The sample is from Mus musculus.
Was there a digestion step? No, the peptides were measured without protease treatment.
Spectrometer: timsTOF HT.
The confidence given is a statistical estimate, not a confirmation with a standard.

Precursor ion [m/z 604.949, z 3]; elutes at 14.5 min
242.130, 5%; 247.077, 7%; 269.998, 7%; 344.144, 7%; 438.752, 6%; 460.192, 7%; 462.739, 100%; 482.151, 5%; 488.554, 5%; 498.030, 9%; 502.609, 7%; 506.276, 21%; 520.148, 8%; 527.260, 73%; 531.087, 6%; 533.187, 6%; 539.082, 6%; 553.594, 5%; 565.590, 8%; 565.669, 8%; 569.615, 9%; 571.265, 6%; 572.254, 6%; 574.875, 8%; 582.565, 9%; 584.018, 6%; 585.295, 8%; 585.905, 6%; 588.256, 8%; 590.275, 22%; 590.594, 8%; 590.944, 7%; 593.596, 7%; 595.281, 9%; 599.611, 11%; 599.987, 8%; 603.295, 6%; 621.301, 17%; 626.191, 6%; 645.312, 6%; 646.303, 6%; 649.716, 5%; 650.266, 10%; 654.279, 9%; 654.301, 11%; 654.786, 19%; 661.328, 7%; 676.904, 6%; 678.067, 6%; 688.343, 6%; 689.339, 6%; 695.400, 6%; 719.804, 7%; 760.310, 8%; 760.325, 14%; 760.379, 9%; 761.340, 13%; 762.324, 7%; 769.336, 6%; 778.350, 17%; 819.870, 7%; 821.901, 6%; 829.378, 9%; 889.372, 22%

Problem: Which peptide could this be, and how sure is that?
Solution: TRSGNEDEFRDMVTR
Conf.: 99%

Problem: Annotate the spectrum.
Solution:
462.739,y7++
506.276,y4
527.260,y8++
571.265,y14+++
588.256,b10-NH3++
603.295,y5-H2O
621.301,y5
654.279,b11++
719.804,b12++
760.325,b7
760.379,y6-NH3
769.336,b13++
778.350,y13++
819.870,b14++
889.372,b8